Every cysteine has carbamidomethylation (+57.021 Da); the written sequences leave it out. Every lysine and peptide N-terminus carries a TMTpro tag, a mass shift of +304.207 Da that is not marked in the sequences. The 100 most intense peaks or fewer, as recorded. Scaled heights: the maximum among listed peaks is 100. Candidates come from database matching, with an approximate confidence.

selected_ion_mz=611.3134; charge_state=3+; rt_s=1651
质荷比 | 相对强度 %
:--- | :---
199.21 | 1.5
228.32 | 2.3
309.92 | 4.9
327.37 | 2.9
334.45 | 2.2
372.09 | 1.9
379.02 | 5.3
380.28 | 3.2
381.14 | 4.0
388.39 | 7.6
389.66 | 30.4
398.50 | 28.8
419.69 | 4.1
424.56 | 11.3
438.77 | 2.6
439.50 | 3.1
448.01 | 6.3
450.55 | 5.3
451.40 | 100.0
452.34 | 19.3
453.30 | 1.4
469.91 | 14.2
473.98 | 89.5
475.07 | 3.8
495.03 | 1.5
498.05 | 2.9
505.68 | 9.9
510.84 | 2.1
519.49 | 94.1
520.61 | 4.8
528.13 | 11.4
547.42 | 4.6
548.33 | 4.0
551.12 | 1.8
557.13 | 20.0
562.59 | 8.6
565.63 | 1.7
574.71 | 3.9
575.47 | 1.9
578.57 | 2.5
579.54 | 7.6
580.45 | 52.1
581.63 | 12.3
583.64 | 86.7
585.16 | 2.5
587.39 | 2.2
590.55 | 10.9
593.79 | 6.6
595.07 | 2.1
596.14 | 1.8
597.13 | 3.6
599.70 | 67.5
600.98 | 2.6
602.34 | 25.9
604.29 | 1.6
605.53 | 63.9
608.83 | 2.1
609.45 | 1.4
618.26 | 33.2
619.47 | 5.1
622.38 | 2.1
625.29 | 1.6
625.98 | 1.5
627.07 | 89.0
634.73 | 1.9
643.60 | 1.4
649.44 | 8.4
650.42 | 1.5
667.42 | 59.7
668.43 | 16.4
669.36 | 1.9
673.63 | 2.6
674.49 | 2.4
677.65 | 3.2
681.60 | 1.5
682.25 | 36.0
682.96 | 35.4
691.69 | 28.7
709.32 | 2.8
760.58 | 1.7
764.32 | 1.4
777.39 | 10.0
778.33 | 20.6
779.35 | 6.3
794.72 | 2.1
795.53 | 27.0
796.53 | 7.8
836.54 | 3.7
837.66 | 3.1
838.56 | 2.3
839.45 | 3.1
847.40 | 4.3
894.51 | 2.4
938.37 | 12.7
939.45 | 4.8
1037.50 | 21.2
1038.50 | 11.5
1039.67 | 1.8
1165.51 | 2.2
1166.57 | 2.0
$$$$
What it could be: {"NQACCVQSEK": "almost certain"}
PTMs: only the fixed ones
Formula: C62[13C]14H128N18[15N]4O25S2
Error: -1.6 ppm
Backbone bonds with an ion: 8 of 9
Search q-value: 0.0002
From protein: GDH/6PGL endoplasmic bifunctional protein (H6PD, O95479)
Protein's organism: Homo sapiens
Measured neutral mass: 1830.918 Da
Peak assignments: 398.50 y(4)++; 448.01 y(5)++; 451.40 y(1); 452.34 y(1) 13C; 469.91 b(5)++; 519.49 b(6)++ or a(2); 528.13 y(6)++; 547.42 b(2); 580.45 y(2); 581.63 y(2) 13C; 583.64 b(7)++; 590.55 a(3); 605.53 precursor-H2O+++; 618.26 b(3); 627.07 b(8)++; 649.44 y(3)-H2O; 650.42 y(3)-H2O 13C; 667.42 y(3); 668.43 y(3) 13C; 682.25 b(9)-H2O++; 691.69 b(9)++; 777.39 y(4)-H2O; 778.33 b(4); 779.35 b(4) 13C; 795.53 y(4); 796.53 y(4) 13C; 894.51 y(5); 938.37 b(5); 939.45 b(5) 13C; 1037.50 b(6); 1038.50 b(6) 13C; 1165.51 b(7); 1166.57 b(7) 13C

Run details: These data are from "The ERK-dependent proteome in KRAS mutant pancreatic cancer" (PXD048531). This one is from Homo sapiens. Urea lysis, reduction/alkylation, LysC/trypsin digestion, TMTpro 16-plex labelling, high-pH RP fractionation (24 proteome fractions; Fe-NTA then TiO2 phosphoenrichment), nanoLC C18 120 min on Orbitrap Fusion Lumos, SPS-MS3 for proteome, HCD MS2 for phosphoproteome. Conditions of this sample: material: cultured cells; health: pancreatic ductal adenocarcinoma (KRAS mutant); extract: total peptides (global proteome); multiplexed conditions: SCH772984 1 uM vs vehicle (DMSO), 1 h and 24 h; fraction: 16. The proteins had been digested by trypsin. Spectra were recorded on Orbitrap Fusion Lumos using CID fragmentation. Fragment m/z values are accurate only to about 0.5.